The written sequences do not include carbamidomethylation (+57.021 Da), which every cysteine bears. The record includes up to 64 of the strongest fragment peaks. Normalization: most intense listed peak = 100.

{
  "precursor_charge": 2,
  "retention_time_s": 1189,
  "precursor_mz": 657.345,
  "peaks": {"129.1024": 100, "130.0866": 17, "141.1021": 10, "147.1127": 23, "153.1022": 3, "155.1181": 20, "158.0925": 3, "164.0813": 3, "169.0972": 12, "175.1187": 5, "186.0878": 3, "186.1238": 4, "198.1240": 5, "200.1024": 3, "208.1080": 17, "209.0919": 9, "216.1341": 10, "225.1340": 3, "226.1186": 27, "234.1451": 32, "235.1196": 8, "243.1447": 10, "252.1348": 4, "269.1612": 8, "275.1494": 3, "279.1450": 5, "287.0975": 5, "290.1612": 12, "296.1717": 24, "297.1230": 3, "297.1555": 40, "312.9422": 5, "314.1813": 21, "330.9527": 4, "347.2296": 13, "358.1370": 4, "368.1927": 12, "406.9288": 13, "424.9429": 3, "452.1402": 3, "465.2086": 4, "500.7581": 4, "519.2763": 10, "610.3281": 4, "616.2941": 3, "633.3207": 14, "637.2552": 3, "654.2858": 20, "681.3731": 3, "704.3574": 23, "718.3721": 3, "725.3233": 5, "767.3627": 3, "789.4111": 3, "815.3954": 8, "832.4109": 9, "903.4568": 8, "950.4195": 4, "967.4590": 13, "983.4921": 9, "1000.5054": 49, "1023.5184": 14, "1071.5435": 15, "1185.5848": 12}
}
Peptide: KNAPAQANGDLSK, 0.99
Formula: C54H92N18O20
Bond coverage: 11 of 12
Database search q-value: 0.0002
Source protein: Lipoprotein (TDE_1190, Q73NG3)
Species: Treponema denticola
Precursor neutral mass: 1312.675 Da
Order taken from the database: G9-D10
Annotated peaks: 129.10 is y1-H2O+ | 130.09 is y1-NH3+ | 141.10 is internal-AP-CO | 147.11 is y1+ | 158.09 is internal-NA-CO | 169.10 is internal-AP | 186.09 is internal-NA | 200.10 is internal-AQ | 216.13 is y2-H2O+ | 225.13 is b2-H2O+ | 226.12 is b2-NH3+ | 234.15 is y2+ | 243.14 is b2+ | 287.10 is internal-NGD | 296.17 is b3-H2O+ | 297.16 is b3-NH3+ | 314.18 is b3+ | 347.23 is y3+ | 358.14 is internal-ANGD | 368.19 is internal-APAQ | 500.76 is y10++ | 519.28 is y5+ | 610.33 is b6+ | 616.29 is y6-NH3+ | 633.32 is y6+ | 681.37 is b7+ | 704.36 is y7+ | 815.40 is y8-NH3+ | 832.41 is y8+ | 903.46 is y9+ | 967.46 is b10+ | 1000.51 is y10+ | 1071.54 is y11+ | 1185.58 is y12+

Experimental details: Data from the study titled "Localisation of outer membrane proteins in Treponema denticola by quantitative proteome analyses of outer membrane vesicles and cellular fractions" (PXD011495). Origin (species): Treponema denticola ATCC 35405. The sample: strain: ATCC 35405. Peptides were produced with trypsin as the protease. The instrument was Q Exactive.